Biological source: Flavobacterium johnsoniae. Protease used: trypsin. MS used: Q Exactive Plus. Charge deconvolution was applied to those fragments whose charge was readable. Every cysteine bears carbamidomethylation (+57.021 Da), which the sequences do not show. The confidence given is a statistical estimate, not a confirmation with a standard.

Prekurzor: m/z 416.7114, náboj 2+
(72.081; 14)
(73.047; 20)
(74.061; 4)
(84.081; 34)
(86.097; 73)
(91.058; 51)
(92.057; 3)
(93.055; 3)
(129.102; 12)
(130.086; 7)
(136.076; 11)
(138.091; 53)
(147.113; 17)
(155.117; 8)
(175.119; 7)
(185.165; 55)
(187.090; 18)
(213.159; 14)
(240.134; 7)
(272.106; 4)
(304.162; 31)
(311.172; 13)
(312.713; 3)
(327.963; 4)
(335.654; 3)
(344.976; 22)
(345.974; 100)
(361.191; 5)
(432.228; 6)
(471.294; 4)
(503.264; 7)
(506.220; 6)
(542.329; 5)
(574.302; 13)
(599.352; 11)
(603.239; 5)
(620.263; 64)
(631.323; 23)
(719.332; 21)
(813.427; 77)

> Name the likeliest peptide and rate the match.
IVNSDER (secure, 98%)

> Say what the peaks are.
86.097 -> imm L/I, 620.263 -> y5, 185.165 -> a2, 304.162 -> y2, 719.332 -> y6, 72.081 -> imm V, 213.159 -> b2, 175.119 -> y1, 506.220 -> y4, 603.239 -> y5-NH3

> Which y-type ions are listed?
y1, y2, y4, y5 and y6.